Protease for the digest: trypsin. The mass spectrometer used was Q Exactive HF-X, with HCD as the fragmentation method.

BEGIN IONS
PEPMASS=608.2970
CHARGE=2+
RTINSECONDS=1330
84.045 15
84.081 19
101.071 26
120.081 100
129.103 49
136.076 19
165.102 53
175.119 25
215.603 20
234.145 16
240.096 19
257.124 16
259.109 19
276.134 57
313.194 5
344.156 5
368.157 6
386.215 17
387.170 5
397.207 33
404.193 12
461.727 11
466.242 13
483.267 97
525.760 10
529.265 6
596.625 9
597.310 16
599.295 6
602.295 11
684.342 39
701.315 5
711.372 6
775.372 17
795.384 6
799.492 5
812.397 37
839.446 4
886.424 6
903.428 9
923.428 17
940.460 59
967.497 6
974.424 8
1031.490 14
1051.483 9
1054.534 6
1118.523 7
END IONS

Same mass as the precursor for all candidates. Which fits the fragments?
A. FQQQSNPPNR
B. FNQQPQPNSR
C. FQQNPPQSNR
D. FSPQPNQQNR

A, FQQQSNPPNR. Matches (b and y ions) = 9 for A, 1 for B, 5 for C and 1 for D.

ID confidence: 99%
Fragment assignments: 84.045 (imm(Q-NH3)), 101.071 (imm(Q)), 120.081 (imm(F)), 175.119 (y1), 257.124 (QQ internal), 259.109 (b2-NH3), 276.134 (b2), 344.156 (QQS internal), 386.215 (y3), 387.170 (b3-NH3), 404.193 (b3), 461.727 (y8-H2O 2+), 466.242 (y4-NH3), 483.267 (y4), 525.760 (y9-H2O 2+), 597.310 (y5), 599.295 (prec-H2O 2+), 684.342 (y6), 812.397 (y7), 923.428 (y8-NH3), 940.460 (y8), 1051.483 (y9-NH3)